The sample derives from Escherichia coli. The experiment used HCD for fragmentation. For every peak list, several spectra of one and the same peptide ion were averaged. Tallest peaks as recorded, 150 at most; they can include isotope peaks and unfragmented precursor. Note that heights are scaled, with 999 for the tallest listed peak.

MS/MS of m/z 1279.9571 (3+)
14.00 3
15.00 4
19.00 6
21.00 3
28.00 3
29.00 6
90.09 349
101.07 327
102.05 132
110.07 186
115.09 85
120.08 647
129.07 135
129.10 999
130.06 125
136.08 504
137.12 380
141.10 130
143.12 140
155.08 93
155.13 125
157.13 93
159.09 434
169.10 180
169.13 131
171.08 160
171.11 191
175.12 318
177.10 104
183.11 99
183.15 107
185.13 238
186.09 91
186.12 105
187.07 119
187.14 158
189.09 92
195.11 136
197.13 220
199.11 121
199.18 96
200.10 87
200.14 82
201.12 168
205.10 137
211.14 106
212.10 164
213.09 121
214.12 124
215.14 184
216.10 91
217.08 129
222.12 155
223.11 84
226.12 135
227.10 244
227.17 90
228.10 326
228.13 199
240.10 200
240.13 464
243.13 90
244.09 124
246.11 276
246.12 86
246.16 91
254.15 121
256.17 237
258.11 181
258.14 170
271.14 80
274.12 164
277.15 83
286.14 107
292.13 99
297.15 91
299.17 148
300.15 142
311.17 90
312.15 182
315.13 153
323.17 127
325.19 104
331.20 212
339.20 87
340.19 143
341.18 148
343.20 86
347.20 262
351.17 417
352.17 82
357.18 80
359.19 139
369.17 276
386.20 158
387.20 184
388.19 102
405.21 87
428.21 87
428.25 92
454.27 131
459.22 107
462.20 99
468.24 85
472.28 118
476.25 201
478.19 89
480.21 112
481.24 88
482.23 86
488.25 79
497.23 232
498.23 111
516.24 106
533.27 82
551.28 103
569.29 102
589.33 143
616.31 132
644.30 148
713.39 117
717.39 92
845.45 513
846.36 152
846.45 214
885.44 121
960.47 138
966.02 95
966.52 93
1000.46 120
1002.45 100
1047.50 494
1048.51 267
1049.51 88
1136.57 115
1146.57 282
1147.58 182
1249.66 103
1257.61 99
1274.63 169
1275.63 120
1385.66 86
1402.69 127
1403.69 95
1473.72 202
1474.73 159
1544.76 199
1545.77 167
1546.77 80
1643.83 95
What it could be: {"Q(pyro)KEQFSDGVGYSWIDTLKEVAAQQVSDQQLETAR": "99%"}
Molecular formula: C167H257N45O59 | Cleavages seen: 21 of 33 | Protein match: Asparagine synthetase B [glutamine-hydrolyzing] (asnB, P22106) | Stretches of unproven order: Q1-K2, S6-D7, G8-V9, G10-E19
Interpreted peaks: 101.07 [Imm-Q], 102.05 [Imm-E], 120.08 [Imm-F], 136.08 [Imm-Y], 159.09 [Imm-W], 175.12 [y1], 214.12 [GVG internal], 222.12 [b2-H2O], 223.11 [b2-NH3], 240.13 [b2], 246.16 [y2], 271.14 [AAQ internal], 300.15 [EVA internal], 341.18 [a3], 347.20 [y3], 351.17 [b3-H2O], 352.17 [b3-H2O 13C], 369.17 [b3], 386.20 [KEQ internal], 387.20 [SWI internal], 428.25 [KEVA internal], 459.22 [y4-NH3], 472.28 [TLKE internal], 476.25 [y4], 478.19 [QFSD internal], 480.21 [b4-NH3], 497.23 [b4], 498.23 [b4 13C], 516.24 [WIDT internal], 533.27 [KEQF internal], 589.33 [y5], 616.31 [a5], 644.30 [b5], 717.39 [y6], 845.45 [y7], 846.36 [b7], 846.45 [y7 13C], 960.47 [y8], 1002.45 [b9], 1047.50 [y9], 1048.51 [y9 13C], 1049.51 [y9 13C2], 1146.57 [y10], 1147.58 [y10 13C], 1257.61 [y11-NH3], 1274.63 [y11], 1275.63 [y11 13C], 1385.66 [y12-NH3], 1402.69 [y12], 1403.69 [y12 13C], 1473.72 [y13], 1474.73 [y13 13C], 1544.76 [y14], 1545.77 [y14 13C], 1546.77 [y14 13C2], 1643.83 [y15]